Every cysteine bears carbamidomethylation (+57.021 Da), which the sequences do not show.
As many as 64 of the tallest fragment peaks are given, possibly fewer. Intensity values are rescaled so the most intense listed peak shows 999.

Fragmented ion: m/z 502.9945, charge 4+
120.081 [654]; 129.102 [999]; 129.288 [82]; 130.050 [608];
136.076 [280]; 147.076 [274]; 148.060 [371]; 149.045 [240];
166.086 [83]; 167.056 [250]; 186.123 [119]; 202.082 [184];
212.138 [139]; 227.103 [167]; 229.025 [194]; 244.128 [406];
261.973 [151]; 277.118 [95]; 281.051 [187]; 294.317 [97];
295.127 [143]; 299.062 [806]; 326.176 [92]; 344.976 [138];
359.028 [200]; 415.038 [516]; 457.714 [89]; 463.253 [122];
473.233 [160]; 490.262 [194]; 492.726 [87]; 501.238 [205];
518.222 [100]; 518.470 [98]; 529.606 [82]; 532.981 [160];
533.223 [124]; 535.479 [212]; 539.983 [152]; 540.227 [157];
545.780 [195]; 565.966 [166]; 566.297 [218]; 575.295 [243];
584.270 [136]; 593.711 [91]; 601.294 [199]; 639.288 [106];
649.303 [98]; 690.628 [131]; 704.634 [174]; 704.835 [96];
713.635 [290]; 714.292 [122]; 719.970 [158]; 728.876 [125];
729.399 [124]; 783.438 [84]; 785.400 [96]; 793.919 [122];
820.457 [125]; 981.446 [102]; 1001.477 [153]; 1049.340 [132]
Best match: KTQDQISNIKYHEEFE
ID confidence: fairly confident
Runners-up: none close
Modifications: none
Matched intensity: 24%
Protein's organism: Homo sapiens
Measured neutral mass: 2007.949 Da
Order taken from the database: K1-D4, I6-H12
Fragment annotation:
immonium F	120.081
y1-H2O	130.050
immonium Y	136.076
y1	148.060
b2-H2O	212.138
y2-H2O	277.118
y2	295.127
b4	473.233
b5-NH3	584.270
b5	601.294
y10-H2O++	639.288
y11++	704.835
b12++	728.876

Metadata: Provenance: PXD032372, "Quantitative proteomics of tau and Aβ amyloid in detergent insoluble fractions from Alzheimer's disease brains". In terms of species, the sample is from Homo sapiens. Sample conditions: material: frontal cortex; clinical group: Alzheimer's disease. Proteins were subjected to digestion with Lys-N. Acquisition: HCD on Orbitrap Eclipse.